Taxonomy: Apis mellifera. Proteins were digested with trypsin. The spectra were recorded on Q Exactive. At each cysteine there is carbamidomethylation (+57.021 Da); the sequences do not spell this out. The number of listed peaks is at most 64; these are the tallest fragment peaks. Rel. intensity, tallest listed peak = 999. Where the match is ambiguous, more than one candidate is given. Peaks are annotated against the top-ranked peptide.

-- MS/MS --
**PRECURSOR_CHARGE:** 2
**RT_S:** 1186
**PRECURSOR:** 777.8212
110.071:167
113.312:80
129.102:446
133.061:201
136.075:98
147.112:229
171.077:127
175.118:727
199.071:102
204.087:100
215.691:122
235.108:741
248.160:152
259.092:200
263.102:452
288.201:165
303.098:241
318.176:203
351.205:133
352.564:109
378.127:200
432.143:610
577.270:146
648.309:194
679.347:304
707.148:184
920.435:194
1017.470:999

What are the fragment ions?
147.112 -> y1 +K, 318.176 -> y3 +NG, 577.270 -> y5 +CV, 648.309 -> y6 +A, 1017.470 -> y10, 263.102 -> b2 +DF, 378.127 -> b3 +D, 129.102 -> y1-18, 235.108 -> a2

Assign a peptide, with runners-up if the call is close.
DFDCPSNAACVNGK
Est. probability: 0.99

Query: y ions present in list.
y1, y3, y5, y6 and y10.

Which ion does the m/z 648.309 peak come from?
The annotation at m/z 648.309 is y6, which stands for the last 6 residues (ACVNGK), charge 1+.